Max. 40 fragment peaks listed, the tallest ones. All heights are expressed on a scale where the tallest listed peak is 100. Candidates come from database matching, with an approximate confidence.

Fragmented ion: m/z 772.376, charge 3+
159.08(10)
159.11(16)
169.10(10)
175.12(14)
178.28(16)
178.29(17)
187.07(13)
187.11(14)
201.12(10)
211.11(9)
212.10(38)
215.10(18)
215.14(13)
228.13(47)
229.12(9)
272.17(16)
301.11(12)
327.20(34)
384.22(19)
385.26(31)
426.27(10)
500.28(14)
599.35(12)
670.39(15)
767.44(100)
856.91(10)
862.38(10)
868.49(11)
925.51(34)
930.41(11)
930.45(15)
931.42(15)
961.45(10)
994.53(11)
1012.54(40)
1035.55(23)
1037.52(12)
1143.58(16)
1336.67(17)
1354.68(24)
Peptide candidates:
1. VQVVMSDMAPNMSGTPAVDIPR [99%]
Mods: none
Calculated monoisotopic mass: 2314.1120 Da
Intensity explained: 77%
Bond coverage: 15 of 21
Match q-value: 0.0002
From protein: Ribosomal RNA large subunit methyltransferase E (rlmE, P0C0R8)
Residues: 118-139
Species: Escherichia coli
Observed mass: 2314.106 Da
Order not fixed by the main ion series: V1-Q2, M5-A9, P10-N11
Explained peaks:
  159.08 GT internal
  169.10 AP internal
  175.12 y1
  187.11 VD-CO internal
  201.12 DI-CO internal
  211.11 b2-NH3
  212.10 PN internal
  215.10 VD internal
  228.13 b2
  229.12 DI internal
  272.17 y2
  327.20 b3
  384.22 y7(2+)
  385.26 y3
  426.27 b4
  500.28 y4
  599.35 y5
  670.39 y6
  767.44 y7
  868.49 y8
  925.51 y9
  961.45 b9
  994.53 y10-H2O
  1012.54 y10
  1143.58 y11
  1336.67 y13-H2O
  1354.68 y13

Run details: The sample analysed here came from Escherichia coli. Sample details: run type: fraction series; strain: K12; material: affinity pull-down eluate from cell lysate; genotype: SPA-tagged nusG; treatment: anti-FLAG pull-down, bait NusG; extract: sulfo-SDA crosslinked tryptic peptides, peptide size exclusion fraction; fraction: SEC fraction 08. Proteolysis: trypsin. Note that the instrument was Orbitrap Fusion Lumos.